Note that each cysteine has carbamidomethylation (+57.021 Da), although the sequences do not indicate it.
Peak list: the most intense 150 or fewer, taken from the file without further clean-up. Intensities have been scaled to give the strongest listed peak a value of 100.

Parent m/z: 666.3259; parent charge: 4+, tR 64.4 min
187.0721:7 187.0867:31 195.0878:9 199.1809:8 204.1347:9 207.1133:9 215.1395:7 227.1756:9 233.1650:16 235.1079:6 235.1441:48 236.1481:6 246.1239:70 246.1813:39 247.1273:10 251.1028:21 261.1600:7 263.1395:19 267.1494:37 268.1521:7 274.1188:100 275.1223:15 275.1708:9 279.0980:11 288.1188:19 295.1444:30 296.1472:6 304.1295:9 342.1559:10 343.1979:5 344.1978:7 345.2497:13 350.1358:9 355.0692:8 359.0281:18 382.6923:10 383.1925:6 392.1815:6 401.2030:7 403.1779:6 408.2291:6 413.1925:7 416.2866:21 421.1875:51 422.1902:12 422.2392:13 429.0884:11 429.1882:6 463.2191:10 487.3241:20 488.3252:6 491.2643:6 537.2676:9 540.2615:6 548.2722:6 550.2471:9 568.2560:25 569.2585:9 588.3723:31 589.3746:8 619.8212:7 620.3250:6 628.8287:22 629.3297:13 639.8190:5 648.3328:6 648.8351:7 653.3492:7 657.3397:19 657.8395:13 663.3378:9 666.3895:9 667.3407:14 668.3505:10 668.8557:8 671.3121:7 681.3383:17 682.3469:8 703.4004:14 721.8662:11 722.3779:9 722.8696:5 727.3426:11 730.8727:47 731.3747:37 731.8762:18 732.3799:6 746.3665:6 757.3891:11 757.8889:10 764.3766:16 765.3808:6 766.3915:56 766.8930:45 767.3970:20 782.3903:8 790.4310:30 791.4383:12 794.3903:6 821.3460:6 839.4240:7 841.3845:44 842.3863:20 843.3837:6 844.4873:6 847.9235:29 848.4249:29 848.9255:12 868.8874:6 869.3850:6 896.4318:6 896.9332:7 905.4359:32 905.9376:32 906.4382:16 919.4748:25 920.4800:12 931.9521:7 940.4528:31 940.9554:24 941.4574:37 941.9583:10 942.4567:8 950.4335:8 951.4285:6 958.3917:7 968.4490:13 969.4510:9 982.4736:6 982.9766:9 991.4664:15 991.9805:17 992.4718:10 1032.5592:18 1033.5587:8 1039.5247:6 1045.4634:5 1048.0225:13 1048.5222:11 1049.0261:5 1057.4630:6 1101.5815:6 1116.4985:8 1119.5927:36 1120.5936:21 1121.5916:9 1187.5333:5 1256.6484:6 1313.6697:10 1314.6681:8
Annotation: 246.1813 y2+; 345.2497 y3+; 416.2866 y4+; 487.3241 y5+; 588.3723 y6+; 703.4004 y7+; 790.4310 y8+; 919.4748 y9+; 1032.5592 y10+; 1119.5927 y11+; 1256.6484 y12+; 628.8287 y12++; 1313.6697 y13+; 657.3397 y13++; 730.8727 y14++; 766.3915 y15++; 847.9235 y16++; 905.4359 y17++; 1048.0225 y20++; 274.1188 b2+; 421.1875 b3+; 568.2560 b4+; 681.3383 b5+; 782.3903 b6+; 968.4490 b8+; 343.1979 y7-H2O++; 1101.5815 y11-H2O+; 619.8212 y12-H2O++; 648.3328 y13-H2O++; 721.8662 y14-H2O++; 757.3891 y15-H2O++; 896.4318 y17-H2O++; 931.9521 y18-H2O++; 982.4736 y19-H2O++; 403.1779 b3-H2O+; 550.2471 b4-H2O+; 764.3766 b6-H2O+; 950.4335 b8-H2O+; 246.1239 a2+; 540.2615 a4+; 653.3492 a5+; 940.4528 a8+; 187.0721 AD internal; 195.0878 GH internal; 207.1133 YA-CO internal; 215.1395 LT internal; 233.1650 FL-CO internal; 235.1079 YA internal; 251.1028 DY-CO internal; 261.1600 FL internal; 267.1494 FF-CO internal; 279.0980 DY internal; 288.1188 TAD internal; 295.1444 FF internal; 342.1559 FGH internal; 350.1358 ADY internal; 401.2030 LTAD internal; 408.2291 FFL internal; 413.1925 AFGH internal; 429.1882 FGHS internal; 247.1273 a2+ isotope; 268.1521 FF-CO internal isotope; 275.1223 b2+ isotope; 296.1472 FF internal isotope; 422.1902 b3+ isotope; 488.3252 y5+ isotope; 569.2585 b4+ isotope; 589.3746 y6+ isotope; 620.3250 y12-H2O++ isotope; 629.3297 y12++ isotope; 648.8351 y13-H2O++ isotope; 657.8395 y13++ isotope; 682.3469 b5+ isotope; 731.3747 y14++ isotope; 731.8762 y14++ 2nd isotope; 732.3799 y14++ 3rd isotope; 757.8889 y15-H2O++ isotope; 765.3808 b6-H2O+ isotope; 766.8930 y15++ isotope; 767.3970 y15++ 2nd isotope; 791.4383 y8+ isotope; 848.4249 y16++ isotope; 848.9255 y16++ 2nd isotope; 896.9332 y17-H2O++ isotope; 905.9376 y17++ isotope; 906.4382 y17++ 2nd isotope; 920.4800 y9+ isotope; 941.4574 a8+ isotope; 942.4567 a8+ 2nd isotope; 951.4285 b8-H2O+ isotope; 969.4510 b8+ isotope; 982.9766 y19-H2O++ isotope; 1033.5587 y10+ isotope; 1048.5222 y20++ isotope; 1049.0261 y20++ 2nd isotope; 1120.5936 y11+ isotope; 1121.5916 y11+ 2nd isotope; 1314.6681 y13+ isotope
Matches:
  SWFFLTADYAFGHSLESDTAAVVK | 99%
Mods: none
Monoisotopic mass: 2661.2751 Da
Error: -0.2 ppm
Precursor neutral mass: 2661.274 Da

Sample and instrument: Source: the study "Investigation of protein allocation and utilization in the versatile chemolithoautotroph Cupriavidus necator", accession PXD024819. The biological material was derived from Cupriavidus necator H16. Experimental condition: strain: H16 (DSM 428); genome: GCA_000009285.2; material: whole cells; setting: chemostat steady state; medium: minimal medium, ammonium limitation (fructose carbon source); dilution rate: 0.25 per hour. The proteins were cleaved with trypsin. Note that the data were acquired on Q Exactive HF with HCD fragmentation.